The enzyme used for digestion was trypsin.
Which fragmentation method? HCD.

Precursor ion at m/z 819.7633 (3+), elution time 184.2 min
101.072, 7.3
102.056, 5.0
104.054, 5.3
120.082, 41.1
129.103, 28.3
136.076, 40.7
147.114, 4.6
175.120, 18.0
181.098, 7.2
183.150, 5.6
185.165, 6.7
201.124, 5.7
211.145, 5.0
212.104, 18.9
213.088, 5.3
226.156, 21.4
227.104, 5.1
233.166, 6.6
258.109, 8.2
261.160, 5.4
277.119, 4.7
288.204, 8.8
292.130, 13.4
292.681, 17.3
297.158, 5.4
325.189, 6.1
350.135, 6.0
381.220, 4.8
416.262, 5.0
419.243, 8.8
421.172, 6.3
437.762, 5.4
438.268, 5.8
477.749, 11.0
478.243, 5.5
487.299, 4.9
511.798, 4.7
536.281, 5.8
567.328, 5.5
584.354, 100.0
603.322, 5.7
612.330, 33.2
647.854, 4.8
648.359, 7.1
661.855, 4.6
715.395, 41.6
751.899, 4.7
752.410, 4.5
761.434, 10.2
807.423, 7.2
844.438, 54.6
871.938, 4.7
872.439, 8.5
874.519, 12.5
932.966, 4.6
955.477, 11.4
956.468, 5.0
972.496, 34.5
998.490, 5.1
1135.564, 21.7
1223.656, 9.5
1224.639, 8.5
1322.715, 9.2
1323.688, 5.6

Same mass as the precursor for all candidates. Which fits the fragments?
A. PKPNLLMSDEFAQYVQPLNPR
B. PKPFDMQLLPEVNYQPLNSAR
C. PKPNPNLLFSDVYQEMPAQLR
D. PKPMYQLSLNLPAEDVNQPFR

C, which is PKPNPNLLFSDVYQEMPAQLR. Matched b and y ions by option: 2 for A, 3 for B, 21 for C and 3 for D.

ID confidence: almost certain
Marked peaks: 101.072 immonium Q, 102.056 immonium E, 104.054 immonium M, 120.082 immonium F, 136.076 immonium Y, 175.120 y1, 212.104 int PN, 226.156 b2, 233.166 int LF-CO, 258.109 int QE, 261.160 int LF, 288.204 y2, 292.130 int YQ, 292.681 y5²⁺, 297.158 int PAQ, 325.189 int PNL, 350.135 int FSD, 381.220 b7²⁺, 416.262 y3, 419.243 b4-H2O, 421.172 int YQE, 437.762 b8²⁺, 477.749 y8-H2O²⁺, 478.243 y8-NH3²⁺, 487.299 y4, 536.281 int PNPNL, 567.328 y5-NH3, 584.354 y5, 603.322 b11-H2O²⁺, 612.330 b11²⁺, 661.855 b12²⁺, 715.395 y6, 761.434 b7, 807.423 b14²⁺, 844.438 y7, 871.938 b15²⁺, 872.439 b15²⁺ 13C, 874.519 b8, 955.477 y8-NH3, 972.496 y8, 1135.564 y9, 1223.656 b11, 1322.715 b12